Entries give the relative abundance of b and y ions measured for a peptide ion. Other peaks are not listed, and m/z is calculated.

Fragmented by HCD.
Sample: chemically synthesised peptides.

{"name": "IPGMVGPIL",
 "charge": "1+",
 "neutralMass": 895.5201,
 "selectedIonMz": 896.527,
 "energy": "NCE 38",
 "peakList": [[211.144, 54, "b2+"], [245.186, 10, "y2+"], [268.166, 100, "b3+"], [342.239, 29, "y3+"], [399.206, 44, "b4+"], [399.260, 18, "y4+"], [498.274, 9, "b5+"], [555.296, 7, "b6+"], [783.443, 11, "y8+"]]}

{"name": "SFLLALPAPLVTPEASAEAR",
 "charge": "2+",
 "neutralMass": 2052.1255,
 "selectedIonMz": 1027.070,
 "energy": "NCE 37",
 "peakList": [[175.119, 6, "y1+"], [235.108, 32, "b2+"], [246.156, 14, "y2+"], [348.192, 45, "b3+"], [375.199, 2, "y3+"], [446.236, 2, "y4+"], [461.276, 13, "b4+"], [532.313, 17, "b5+"], [604.305, 14, "y6+"], [620.830, 1, "y12++"], [645.397, 1, "b6+"], [733.348, 1, "y7+"], [830.400, 21, "y8+"], [931.448, 14, "y9+"], [1030.516, 9, "y10+"], [1143.600, 2, "y11+"], [1240.653, 22, "y12+"], [1311.690, 5, "y13+"], [1408.743, 100, "y14+"], [1521.827, 7, "y15+"], [1592.864, 4, "y16+"], [1705.948, 1, "y17+"]]}

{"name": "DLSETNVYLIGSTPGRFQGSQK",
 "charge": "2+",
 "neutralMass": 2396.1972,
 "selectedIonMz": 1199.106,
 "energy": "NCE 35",
 "peakList": [[147.113, 5, "y1+"], [229.118, 14, "b2+"], [275.171, 4, "y2+"], [316.150, 15, "b3+"], [362.203, 6, "y3+"], [419.225, 18, "y4+"], [445.193, 8, "b4+"], [546.241, 14, "b5+"], [547.283, 3, "y5+"], [660.284, 18, "b6+"], [681.860, 4, "y13++"], [694.352, 7, "y6+"], [738.402, 4, "y14++"], [759.352, 52, "b7+"], [819.934, 11, "y15++"], [850.453, 3, "y7+"], [869.468, 7, "y16++"], [907.474, 3, "y8+"], [922.415, 16, "b8+"], [926.489, 6, "y17++"], [977.013, 8, "y18++"], [1004.527, 53, "y9+"], [1035.499, 10, "b9+"], [1085.050, 5, "y20++"], [1105.575, 14, "y10+"], [1141.592, 6, "y21++"], [1192.607, 18, "y11+"], [1205.605, 4, "b11+"], [1249.628, 100, "y12+"], [1362.712, 35, "y13+"], [1475.797, 17, "y14+"], [1638.860, 10, "y15+"]]}

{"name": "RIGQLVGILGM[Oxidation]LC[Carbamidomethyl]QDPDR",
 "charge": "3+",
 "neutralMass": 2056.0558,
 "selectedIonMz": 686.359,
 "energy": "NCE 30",
 "peakList": [[175.119, 21, "y1+"], [228.140, 1, "b4++"], [284.682, 3, "b5++"], [290.146, 2, "y2+"], [334.216, 5, "b6++"], [362.727, 13, "b7++"], [387.199, 100, "y3+"], [395.661, 8, "y6++"], [419.269, 11, "b8++"], [452.203, 8, "y7++"], [455.272, 14, "b4+"], [475.811, 6, "b9++"], [502.226, 22, "y4+"], [504.322, 13, "b10++"], [525.721, 7, "y8++"], [554.232, 4, "y9++"], [568.357, 26, "b5+"], [577.839, 7, "b11++"], [610.774, 7, "y10++"], [630.284, 33, "y5+"], [667.425, 25, "b6+"], [724.446, 96, "b7+"], [790.315, 72, "y6+"], [837.531, 93, "b8+"], [903.399, 48, "y7+"], [950.615, 32, "b9+"], [1007.636, 31, "b10+"], [1050.434, 14, "y8+"], [1107.456, 51, "y9+"], [1154.671, 19, "b11+"], [1220.540, 16, "y10+"], [1267.755, 5, "b12+"], [1390.645, 7, "y12+"]]}

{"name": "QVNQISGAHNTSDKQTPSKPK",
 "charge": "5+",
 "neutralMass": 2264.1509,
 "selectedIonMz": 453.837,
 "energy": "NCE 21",
 "peakList": [[147.113, 1, "y1+"], [228.134, 1, "b2+"], [244.166, 1, "y2+"], [342.177, 2, "b3+"], [393.229, 1, "y7++"], [457.277, 1, "y8++"], [470.236, 22, "b4+"], [489.923, 2, "y13+++"], [513.602, 1, "y14+++"], [532.609, 16, "y15+++"], [556.345, 3, "y5+"], [561.620, 100, "y16+++"], [583.320, 1, "b5+"], [599.315, 6, "y17+++"], [657.393, 2, "y6+"], [665.852, 1, "y12++"], [734.381, 1, "y13++"], [785.452, 1, "y7+"], [798.410, 1, "b8+"]]}

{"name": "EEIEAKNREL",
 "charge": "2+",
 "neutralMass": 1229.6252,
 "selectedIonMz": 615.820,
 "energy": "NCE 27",
 "peakList": [[259.092, 73, "b2+"], [261.145, 2, "y2+"], [365.714, 14, "y6++"], [372.177, 17, "b3+"], [417.246, 8, "y3+"], [430.235, 23, "y7++"], [485.751, 12, "b8++"], [486.777, 95, "y8++"], [501.219, 13, "b4+"], [531.289, 47, "y4+"], [550.273, 37, "b9++"], [551.299, 31, "y9++"], [572.256, 6, "b5+"], [659.383, 51, "y5+"], [730.421, 91, "y6+"], [814.394, 2, "b7+"], [859.463, 100, "y7+"], [970.495, 2, "b8+"], [972.547, 41, "y8+"]]}